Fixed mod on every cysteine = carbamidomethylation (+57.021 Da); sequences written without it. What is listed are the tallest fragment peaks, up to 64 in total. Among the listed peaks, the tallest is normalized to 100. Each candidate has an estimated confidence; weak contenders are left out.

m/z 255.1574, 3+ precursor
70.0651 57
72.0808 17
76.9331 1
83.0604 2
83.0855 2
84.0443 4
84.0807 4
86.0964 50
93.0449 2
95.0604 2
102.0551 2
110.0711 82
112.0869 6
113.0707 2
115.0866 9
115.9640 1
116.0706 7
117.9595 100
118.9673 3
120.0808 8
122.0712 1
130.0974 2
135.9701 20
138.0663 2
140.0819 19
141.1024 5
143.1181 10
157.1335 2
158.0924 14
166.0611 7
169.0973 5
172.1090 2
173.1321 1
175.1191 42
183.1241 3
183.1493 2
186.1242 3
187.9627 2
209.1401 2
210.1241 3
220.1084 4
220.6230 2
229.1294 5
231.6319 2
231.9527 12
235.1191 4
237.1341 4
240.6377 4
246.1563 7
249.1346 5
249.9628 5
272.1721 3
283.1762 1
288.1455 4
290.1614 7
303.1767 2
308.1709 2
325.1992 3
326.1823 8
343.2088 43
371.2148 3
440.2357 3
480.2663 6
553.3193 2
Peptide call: LAVHPAR
Chance of being right: 95%
Protein: Endoplasmic reticulum oxidoreductin, putative (TGME49_300380, S8G1J8)
Protein positions: 384-390
Protein's organism: Toxoplasma gondii
Neutral mass: 762.450 Da
Peak annotations: 110.0711 [Imm-H], 70.0651 [Imm-P], 86.0964 [Imm-L/I], 343.2088 [y3], 175.1191 [y1], 72.0808 [Imm-V], 158.0924 [y1-NH3], 326.1823 [y3-NH3], 246.1563 [y2], 480.2663 [y4], 112.0869 [Imm-R-NH3], 169.0973 [PA internal], 229.1294 [y2-NH3], 141.1024 [PA-CO internal], 240.6377 [y4²⁺], 237.1341 [VH internal], 235.1191 [HP internal], 325.1992 [y3-H2O], 209.1401 [VH-CO internal], 308.1709 [AVH internal], 157.1335 [a2], 172.1090 [y3²⁺]

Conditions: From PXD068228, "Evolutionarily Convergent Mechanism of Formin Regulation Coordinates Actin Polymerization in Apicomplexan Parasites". Origin (species): Toxoplasma gondii ME49. Experimental condition: strain: ME49; extract: in-gel tryptic digest. Protease: trypsin. Instrument for these spectra: Orbitrap Eclipse.